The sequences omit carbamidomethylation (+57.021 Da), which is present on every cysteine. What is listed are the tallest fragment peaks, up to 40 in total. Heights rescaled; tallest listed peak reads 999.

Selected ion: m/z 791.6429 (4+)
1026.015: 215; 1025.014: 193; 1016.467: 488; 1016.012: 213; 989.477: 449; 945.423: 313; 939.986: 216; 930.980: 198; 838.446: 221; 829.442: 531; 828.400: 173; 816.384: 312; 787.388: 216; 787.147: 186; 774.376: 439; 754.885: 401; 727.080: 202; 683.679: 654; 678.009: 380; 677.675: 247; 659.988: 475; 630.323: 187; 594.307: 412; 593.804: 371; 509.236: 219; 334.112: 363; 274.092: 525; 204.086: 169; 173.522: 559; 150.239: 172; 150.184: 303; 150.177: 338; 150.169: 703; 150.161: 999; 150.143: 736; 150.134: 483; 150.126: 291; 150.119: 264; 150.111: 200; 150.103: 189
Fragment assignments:
  593.804 b12^2
  594.307 b12^2 13C
  630.323 y6
  659.988 y19^3
  683.679 b20^3
  754.885 b15^2
  787.147 precursor-18^4
  787.388 precursor-17^4
  816.384 y8
  828.400 y16^2
  945.423 y9
  989.477 y19^2
  1016.012 b20-18^2
  1016.467 y10
  1025.014 b20^2
Putative peptide: KLTSGPSSGNKEPPQPDLNTVAEGETSHASK - low

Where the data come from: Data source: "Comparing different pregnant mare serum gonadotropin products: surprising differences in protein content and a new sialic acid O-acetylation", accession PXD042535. The sample was sourced from Equus caballus. Sample conditions: material: pregnant mare serum gonadotropin product; product: company C. The protease here was trypsin. Measurements were performed with Q Exactive as the instrument.